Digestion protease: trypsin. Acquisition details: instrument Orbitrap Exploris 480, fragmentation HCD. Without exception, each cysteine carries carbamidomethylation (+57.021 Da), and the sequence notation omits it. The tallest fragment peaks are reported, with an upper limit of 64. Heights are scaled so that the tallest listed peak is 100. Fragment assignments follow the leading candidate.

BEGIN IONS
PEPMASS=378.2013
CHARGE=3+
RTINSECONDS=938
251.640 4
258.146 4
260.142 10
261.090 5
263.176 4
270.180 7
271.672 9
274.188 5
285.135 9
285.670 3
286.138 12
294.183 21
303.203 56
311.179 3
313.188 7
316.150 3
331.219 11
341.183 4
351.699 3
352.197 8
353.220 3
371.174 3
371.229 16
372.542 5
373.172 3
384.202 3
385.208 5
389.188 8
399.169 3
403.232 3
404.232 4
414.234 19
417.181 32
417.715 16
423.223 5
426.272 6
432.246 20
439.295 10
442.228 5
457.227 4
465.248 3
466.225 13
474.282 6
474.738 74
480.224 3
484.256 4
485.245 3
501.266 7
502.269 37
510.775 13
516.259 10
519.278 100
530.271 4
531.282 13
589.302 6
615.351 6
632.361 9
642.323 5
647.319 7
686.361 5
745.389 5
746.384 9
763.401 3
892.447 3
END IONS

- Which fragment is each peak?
  331.219 y2 +RR, 352.197 y6²⁺, 417.715 y7²⁺ +M, 474.738 y8²⁺ +N, 531.282 y9²⁺ +L, 516.259 y4-NH3, 686.361 y6-NH3, 466.225 y8-NH3²⁺, 258.146 int. GLS, 316.150 int. LSD, 373.172 int. GLSD, 389.188 int. MGLS

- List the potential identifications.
  #1 ALNMGLSDRR (0.99)
Likely also present: LKEMISEVGK, charge 3, m/z 378.55; its peaks: 303.203 y3, 371.229 b3, 432.246 y4, 502.269 b4, 519.278 y5, 615.351 b5, 632.361 y6, 763.401 y7, 892.447 y8